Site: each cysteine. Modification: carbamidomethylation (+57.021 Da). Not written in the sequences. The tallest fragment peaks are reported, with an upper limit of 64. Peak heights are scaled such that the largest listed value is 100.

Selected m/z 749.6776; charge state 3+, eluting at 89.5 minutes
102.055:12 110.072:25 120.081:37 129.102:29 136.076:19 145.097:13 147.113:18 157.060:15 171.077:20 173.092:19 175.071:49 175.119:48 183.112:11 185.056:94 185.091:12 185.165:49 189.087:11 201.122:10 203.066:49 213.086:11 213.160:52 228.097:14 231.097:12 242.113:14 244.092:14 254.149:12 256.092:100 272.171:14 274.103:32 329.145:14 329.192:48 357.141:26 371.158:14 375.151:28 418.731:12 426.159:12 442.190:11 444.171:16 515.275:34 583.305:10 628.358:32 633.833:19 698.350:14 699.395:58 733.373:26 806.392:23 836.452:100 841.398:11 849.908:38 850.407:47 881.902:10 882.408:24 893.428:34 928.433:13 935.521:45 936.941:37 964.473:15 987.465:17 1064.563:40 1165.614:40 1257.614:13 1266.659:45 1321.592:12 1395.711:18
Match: DSATSSSDTETTEVHALWGPR
Chance of being right: 0.99
Monoisotopic mass: 2246.0087 Da | Precursor mass error: +1.0 ppm | Cleavages seen: 18 of 20 | Source protein: Chloride channel protein 2 (Clcn2, Q9R0A1) | Position in protein: 869-889 | Species: Mus musculus | Observed mass: 2246.011 Da | Residues the ladder does not order: D1-S2, D8-T9
Identified fragments:
E immonium	102.055
H immonium	110.072
internal AT-CO	145.097
internal TS-H2O	171.077
internal AT	173.092
a2	175.071
y1	175.119
b2-H2O	185.056
internal TS	189.087
b2	203.066
internal TE-H2O	213.086
internal TE	231.097
b3-H2O	256.092
y2	272.171
b3	274.103
y3	329.192
b4-H2O	357.141
b4	375.151
y7^2	418.731
b5-H2O	444.171
y4	515.275
y10^2	583.305
y5	628.358
y11^2	633.833
y12^2	698.350
y6	699.395
y14^2	806.392
y7	836.452
y15-NH3^2	841.398
y15^2	849.908
y15^2 isotope	850.407
y16^2	893.428
y17-NH3^2	928.433
y8	935.521
y17^2	936.941
y18^2	987.465
y9	1064.563
y10	1165.614
y11	1266.659
y12	1395.711

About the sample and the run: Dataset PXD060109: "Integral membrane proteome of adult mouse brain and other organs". Sample organism: Mus musculus. Sample conditions: genotype: wild type; material: intestine; extract: integral membrane fraction (carbonate-extracted); time: adult. The proteins had been digested by trypsin.